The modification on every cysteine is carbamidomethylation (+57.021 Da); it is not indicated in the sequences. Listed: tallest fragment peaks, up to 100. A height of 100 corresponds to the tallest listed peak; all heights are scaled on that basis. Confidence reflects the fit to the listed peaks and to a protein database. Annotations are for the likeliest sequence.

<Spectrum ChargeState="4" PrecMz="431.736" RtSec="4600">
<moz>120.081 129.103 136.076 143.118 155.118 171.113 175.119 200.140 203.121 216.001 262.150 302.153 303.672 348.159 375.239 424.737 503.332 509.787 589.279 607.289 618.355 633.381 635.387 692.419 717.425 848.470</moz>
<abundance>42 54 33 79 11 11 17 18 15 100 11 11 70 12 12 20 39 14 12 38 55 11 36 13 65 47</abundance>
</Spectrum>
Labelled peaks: immonium F 120.081; internal AV-CO 143.118; internal AV 171.113; y1 175.119; y2 262.150; internal GLM 302.153; internal FEA 348.159; y3 375.239; y7 2+ 424.737; y4 503.332; y9 2+ 509.787; b5-H2O 589.279; b5 607.289; y5 618.355; y6 717.425; y7 848.470
Best candidate: KMFEAVGLMVDKLSR
Chance of being right: 0.99
PTMs: none; Molecular formula: C76H130N20O21S2; Monoisotopic mass: 1722.9161 Da; Explained intensity: 57%; Cleavages seen: 9 of 14; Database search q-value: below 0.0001; Protein: Pseudouridine synthase (IGS65_000225, A0AAX1K3L8); Location: 191-205; Taxon: Streptococcus mutans; Precursor neutral mass: 1722.915 Da

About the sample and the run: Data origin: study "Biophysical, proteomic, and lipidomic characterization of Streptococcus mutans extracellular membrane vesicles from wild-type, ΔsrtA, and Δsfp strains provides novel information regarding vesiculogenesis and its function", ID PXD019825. Sample species: Streptococcus mutans serotype C. The sample was digested using trypsin. Measurements were performed with Q Exactive HF as the instrument.